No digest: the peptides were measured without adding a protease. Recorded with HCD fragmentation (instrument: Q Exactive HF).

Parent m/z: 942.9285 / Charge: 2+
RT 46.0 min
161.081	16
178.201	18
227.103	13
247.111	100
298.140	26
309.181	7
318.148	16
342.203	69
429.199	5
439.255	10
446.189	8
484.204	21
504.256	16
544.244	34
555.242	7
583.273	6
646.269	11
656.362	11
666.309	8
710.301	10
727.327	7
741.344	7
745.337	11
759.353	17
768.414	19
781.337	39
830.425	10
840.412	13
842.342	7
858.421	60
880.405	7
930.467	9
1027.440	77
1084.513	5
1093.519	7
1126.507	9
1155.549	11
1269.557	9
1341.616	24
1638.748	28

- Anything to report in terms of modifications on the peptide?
  No, none.

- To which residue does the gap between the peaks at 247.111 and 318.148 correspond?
  The interval measures 71.037 and matches alanine (A), residue mass 71.037.

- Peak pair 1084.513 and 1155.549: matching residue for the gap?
  Between the peaks lies a gap of 71.036, matching alanine (A), for which the residue mass is 71.037.

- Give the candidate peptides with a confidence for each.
  DSKDAEIVPEAGEPEAPM (confident, 99%)

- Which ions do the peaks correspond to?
  227.103 [internal PE], 247.111 [y2], 298.140 [internal PEA], 318.148 [y3], 342.203 [internal EIV], 429.199 [internal DAEI], 439.255 [internal EIVP], 446.189 [b4], 484.204 [internal PEAGE], 544.244 [y5], 646.269 [b6], 741.344 [b7-H2O], 759.353 [b7], 830.425 [a8], 840.412 [b8-H2O], 858.421 [b8], 1027.440 [y10], 1084.513 [b10], 1126.507 [y11], 1155.549 [b11], 1341.616 [b13], 1638.748 [b16]

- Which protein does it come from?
  Uncharacterized protein (LOC112274277, A0A2K1IR35), residues 3006 to 3023.

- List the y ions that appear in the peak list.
  y2, y3, y5, y10 and y11.

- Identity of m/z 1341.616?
  The peak at m/z 1341.616 belongs to b13, i.e. the first 13 residues (DSKDAEIVPEAGE), charge 1+.

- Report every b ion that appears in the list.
  b4, b6, b7, b8, b10, b11, b13 and b16.